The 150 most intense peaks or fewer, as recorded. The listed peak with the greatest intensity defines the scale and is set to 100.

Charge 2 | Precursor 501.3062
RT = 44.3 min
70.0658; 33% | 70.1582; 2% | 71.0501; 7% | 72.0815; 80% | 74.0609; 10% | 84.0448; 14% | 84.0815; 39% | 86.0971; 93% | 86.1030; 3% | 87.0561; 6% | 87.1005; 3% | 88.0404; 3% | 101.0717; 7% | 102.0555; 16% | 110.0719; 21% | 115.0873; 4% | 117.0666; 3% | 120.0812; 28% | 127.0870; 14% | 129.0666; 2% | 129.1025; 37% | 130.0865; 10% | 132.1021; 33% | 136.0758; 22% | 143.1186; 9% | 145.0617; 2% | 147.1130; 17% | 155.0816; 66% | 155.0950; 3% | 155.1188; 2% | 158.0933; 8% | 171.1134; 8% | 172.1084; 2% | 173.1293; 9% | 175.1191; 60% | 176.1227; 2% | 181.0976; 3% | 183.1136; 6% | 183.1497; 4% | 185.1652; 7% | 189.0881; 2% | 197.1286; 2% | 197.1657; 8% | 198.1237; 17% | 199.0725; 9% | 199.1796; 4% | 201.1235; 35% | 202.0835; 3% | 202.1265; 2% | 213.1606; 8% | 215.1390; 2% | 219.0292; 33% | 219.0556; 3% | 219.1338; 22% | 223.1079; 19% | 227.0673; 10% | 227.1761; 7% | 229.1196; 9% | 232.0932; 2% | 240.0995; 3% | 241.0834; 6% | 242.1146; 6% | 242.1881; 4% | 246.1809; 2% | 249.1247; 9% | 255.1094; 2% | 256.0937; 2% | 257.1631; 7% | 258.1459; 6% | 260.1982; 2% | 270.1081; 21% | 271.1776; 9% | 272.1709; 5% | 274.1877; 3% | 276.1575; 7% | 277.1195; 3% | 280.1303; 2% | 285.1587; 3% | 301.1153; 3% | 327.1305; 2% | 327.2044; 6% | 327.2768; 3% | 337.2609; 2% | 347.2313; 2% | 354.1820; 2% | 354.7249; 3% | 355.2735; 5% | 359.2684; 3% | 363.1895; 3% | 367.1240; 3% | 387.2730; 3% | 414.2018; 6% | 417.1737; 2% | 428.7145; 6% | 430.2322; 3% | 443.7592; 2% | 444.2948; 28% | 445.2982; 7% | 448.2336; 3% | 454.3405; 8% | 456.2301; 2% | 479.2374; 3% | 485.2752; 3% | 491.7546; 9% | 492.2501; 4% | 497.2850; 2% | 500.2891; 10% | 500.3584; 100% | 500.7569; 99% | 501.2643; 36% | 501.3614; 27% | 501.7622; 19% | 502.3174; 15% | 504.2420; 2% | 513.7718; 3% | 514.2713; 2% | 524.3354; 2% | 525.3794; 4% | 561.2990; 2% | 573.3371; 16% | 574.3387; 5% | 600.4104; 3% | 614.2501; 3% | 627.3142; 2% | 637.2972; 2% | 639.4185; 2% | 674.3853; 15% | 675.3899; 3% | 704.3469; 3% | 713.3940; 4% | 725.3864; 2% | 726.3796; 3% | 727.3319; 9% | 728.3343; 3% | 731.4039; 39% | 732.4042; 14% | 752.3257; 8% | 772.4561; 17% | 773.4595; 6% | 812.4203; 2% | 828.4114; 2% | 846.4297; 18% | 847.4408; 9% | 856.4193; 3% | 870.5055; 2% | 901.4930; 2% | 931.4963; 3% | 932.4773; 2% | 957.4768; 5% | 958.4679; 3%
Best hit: KIIVANSGSL (confidence 0.90)
Precursor mass error: +6.1 ppm
Share of listed intensity explained: 22%
Cleavages seen: 8 of 9
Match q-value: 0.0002
Precursor neutral mass: 1000.598 Da
Order taken from the database: K1-I2
Annotation: 72.0815 (immonium V), 84.0815 (immonium K-NH3), 86.0971 (immonium L/I), 87.0561 (immonium N), 87.1005 (immonium L/I 13C), 132.1021 (y1), 201.1235 (y2-H2O), 202.1265 (y2-H2O 13C), 219.1338 (y2), 232.0932 (int SGS), 242.1881 (b2), 258.1459 (y3-H2O), 276.1575 (y3), 285.1587 (int VAN), 327.2768 (a3), 337.2609 (b3-H2O), 354.7249 (b7-H2O^2), 355.2735 (b3), 363.1895 (y4), 454.3405 (b4), 525.3794 (b5), 639.4185 (b6), 870.5055 (b9)

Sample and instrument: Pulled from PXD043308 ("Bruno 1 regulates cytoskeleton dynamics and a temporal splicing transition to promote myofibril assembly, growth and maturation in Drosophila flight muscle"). The sample was obtained from Drosophila melanogaster. Sample conditions: material: flight muscle. Protease: trypsin. Spectra were recorded on Q Exactive HF using HCD fragmentation.